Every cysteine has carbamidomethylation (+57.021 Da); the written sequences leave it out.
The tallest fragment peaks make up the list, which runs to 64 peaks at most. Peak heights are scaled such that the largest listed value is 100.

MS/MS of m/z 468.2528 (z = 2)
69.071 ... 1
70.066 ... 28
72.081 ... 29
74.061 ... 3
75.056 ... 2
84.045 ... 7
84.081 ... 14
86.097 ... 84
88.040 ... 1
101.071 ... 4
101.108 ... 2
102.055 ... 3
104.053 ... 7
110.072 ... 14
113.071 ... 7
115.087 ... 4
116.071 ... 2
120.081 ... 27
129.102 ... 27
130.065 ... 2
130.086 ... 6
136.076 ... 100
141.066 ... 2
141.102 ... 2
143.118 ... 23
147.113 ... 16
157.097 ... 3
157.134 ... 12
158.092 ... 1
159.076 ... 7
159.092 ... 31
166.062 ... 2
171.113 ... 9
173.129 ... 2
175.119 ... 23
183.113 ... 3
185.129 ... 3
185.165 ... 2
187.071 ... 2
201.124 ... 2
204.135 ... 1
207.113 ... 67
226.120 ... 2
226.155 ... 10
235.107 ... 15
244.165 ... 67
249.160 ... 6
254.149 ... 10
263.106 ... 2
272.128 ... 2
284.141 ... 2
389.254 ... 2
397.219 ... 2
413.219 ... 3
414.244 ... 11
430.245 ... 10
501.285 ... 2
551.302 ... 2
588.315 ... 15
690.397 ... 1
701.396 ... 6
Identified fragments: 136.076 -> imm. Y | 86.097 -> imm. L/I | 207.113 -> a2 | 244.165 -> y2 | 159.092 -> imm. W | 70.066 -> imm. P | 129.102 -> y1-H2O | 147.113 -> y1 | 235.107 -> b2 | 588.315 -> y5 | 84.081 -> imm. K-NH3 | 430.245 -> y3 | 226.155 -> y2-H2O | 159.076 -> int(SA) | 701.396 -> y6 | 130.086 -> y1-NH3 | 413.219 -> y3-NH3 | 183.113 -> int(IS-H2O) | 141.066 -> int(SA-H2O) | 501.285 -> y4 | 173.129 -> int(IS-CO) | 101.108 -> imm. K | 201.124 -> int(IS) | 284.141 -> int(WP)
Call: AYISAWPK
How sure: 99%
Lower-ranked matches: none found
Formula: C46H66N10O11
Calculated monoisotopic mass: 934.4913 Da
Error: -0.2 ppm
Intensity explained: 69%
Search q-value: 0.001
Measured neutral mass: 934.491 Da

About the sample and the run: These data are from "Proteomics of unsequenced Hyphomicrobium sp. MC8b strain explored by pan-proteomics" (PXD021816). Taxon: Hyphomicrobium sp. MC8b. Experimental condition: strain: MC8b; material: cells; medium: mineral minimal medium; time: exponential phase; genome: PRJEB40967. enzyme=trypsin. The mass spectrometer used for acquisition was Q Exactive HF.